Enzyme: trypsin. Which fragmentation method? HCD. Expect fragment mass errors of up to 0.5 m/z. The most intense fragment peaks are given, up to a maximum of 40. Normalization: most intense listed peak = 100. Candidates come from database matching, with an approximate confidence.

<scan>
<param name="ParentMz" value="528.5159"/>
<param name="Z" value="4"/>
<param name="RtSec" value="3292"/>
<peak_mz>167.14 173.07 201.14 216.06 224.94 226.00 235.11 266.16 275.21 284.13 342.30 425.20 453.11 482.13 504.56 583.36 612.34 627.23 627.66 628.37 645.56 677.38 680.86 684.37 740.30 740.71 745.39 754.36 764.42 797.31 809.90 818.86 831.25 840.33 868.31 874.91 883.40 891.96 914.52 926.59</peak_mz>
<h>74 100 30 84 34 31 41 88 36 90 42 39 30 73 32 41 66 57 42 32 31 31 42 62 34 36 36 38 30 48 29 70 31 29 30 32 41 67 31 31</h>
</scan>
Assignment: LSQEFH(+57.02)SLEDKLDLDHK
Certainty: 15%
Alternative assignments: LSQE(+57.02)FHSLEDKLDLDHK, probability 5%; LSQEFHSLED(+57.02)KLDLDHK, probability 5%; LSQEFHSLE(+57.02)DKLDLDHK, probability 5%
Same sequence; the site is what is uncertain.
Measured neutral mass: 2110.034 Da
Interpreted peaks under the best match: y2+ 284.13; y5+ 627.23; y6+ 740.30; y7+ 868.31; y12++ 754.36; y14++ 891.96; b2+ 201.14; b15++ 914.52; y2-H2O+ 266.16; a2+ 173.07